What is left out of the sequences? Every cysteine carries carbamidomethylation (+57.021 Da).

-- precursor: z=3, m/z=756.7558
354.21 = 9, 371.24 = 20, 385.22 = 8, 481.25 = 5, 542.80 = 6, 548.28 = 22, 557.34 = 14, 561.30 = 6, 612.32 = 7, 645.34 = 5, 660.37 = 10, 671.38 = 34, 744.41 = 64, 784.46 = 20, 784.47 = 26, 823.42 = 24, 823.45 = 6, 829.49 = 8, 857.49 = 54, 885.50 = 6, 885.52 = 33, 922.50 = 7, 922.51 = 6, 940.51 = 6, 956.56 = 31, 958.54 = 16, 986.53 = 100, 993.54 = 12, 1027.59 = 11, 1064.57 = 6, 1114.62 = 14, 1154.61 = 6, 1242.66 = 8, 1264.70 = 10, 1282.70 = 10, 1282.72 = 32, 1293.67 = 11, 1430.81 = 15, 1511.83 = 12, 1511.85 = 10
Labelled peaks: 371.24 is y3, 557.34 is y5, 671.38 is y6, 784.47 is y7, 885.52 is y8, 956.56 is y9, 1027.59 is y10, 1114.62 is y11, 1282.70 is y13, 385.22 is b3, 548.28 is b4, 645.34 is b5, 744.41 is b6, 857.49 is b7, 986.53 is b8, 1154.61 is b10, 354.21 is y3-17, 1264.70 is y13-18, 612.32 is b11-18(2+), 829.49 is a7, 958.54 is a8
Match: RLDYPVLQ[Deamidated]PASAATINSVPVR
Chance of being right: 98%
Modifications: deamidation on Q8 | Formula: C101H166N28O31 | Precursor mass error: +8.0 ppm | From protein: SusD/RagB family nutrient-binding outer membrane lipoprotein (D1632_16905, A0A3M7L8W0) | Residues: 426-446

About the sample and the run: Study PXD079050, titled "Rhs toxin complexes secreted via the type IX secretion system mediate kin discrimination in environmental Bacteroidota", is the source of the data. The sample originates from Chryseobacterium nematophagum. Experimental condition: material: culture supernatant (secreted proteins); time: overnight culture; extract: TCA precipitation. Peptides were generated by digestion with trypsin. Measured on timsTOF HT.